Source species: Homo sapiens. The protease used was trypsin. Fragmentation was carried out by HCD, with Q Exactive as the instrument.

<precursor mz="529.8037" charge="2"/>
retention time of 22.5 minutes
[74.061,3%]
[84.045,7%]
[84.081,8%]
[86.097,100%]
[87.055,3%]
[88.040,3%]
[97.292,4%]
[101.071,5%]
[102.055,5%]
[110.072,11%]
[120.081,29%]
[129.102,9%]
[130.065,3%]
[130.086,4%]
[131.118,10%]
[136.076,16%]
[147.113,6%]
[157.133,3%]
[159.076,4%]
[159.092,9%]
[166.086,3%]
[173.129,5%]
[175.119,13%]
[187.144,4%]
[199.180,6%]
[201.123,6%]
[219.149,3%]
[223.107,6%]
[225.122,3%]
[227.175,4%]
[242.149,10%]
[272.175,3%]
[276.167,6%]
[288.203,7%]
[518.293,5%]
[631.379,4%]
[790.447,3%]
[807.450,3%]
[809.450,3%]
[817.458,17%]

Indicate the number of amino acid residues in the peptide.
Its length is 8 residues.

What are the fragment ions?
T immonium = 74.061 | E-H2O immonium = 84.045 | L/I immonium = 86.097 | Q immonium = 101.071 | E immonium = 102.055 | W immonium = 159.092 | y1 = 175.119 | int. IL-CO = 199.180 | b2-NH3 = 225.122 | int. IL = 227.175 | b2 = 242.149 | y2 = 276.167 | y4 = 518.293 | y5 = 631.379 | y6 = 817.458

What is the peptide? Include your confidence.
LQWILETR
Confidence: 0.99